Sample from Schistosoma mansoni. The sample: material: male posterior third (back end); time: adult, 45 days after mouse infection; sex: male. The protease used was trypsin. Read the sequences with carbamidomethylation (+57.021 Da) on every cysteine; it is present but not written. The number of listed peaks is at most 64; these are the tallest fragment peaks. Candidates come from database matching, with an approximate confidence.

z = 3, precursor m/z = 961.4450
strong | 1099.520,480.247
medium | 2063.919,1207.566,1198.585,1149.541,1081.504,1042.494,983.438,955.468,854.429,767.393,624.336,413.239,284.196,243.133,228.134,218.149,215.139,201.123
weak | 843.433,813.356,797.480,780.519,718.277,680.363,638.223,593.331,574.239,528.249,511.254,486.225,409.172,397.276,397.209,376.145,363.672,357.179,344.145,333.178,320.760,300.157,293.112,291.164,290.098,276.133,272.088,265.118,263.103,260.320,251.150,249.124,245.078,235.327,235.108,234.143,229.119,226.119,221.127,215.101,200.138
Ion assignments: 200.138 = y2-H2O+; 201.123 = y2-NH3+; 215.139 = int. LE-CO; 218.149 = y2+; 229.119 = int. EV; 235.108 = int. DF-CO; 243.133 = int. LE; 245.078 = int. ED; 263.103 = int. DF; 265.118 = int. YT; 272.088 = int. SSD-H2O; 284.196 = b3+; 290.098 = int. SSD; 293.112 = int. EY; 333.178 = y3+; 344.145 = int. DEV; 413.239 = b4+; 480.247 = y4+; 593.331 = y5+; 680.363 = y6+; 767.393 = y7+; 854.429 = y8+; 955.468 = y9+; 1042.494 = y10+; 1081.504 = y11-H2O+; 1099.520 = y11+; 1149.541 = b10+; 1198.585 = y12+
Proposed peptides:
1. GILEYTEDEVVSSDFVGSTSSSIFDAK, probability 90%
Molecular formula: C126H192N28O49
Monoisotopic mass: 2881.3393 Da
Mass error: -9.1 ppm
Bonds covered: 14 of 26
Measured neutral mass: 2881.313 Da
Order not fixed by the main ion series: G1-L3, Y5-V10, V11-F15, A26-K27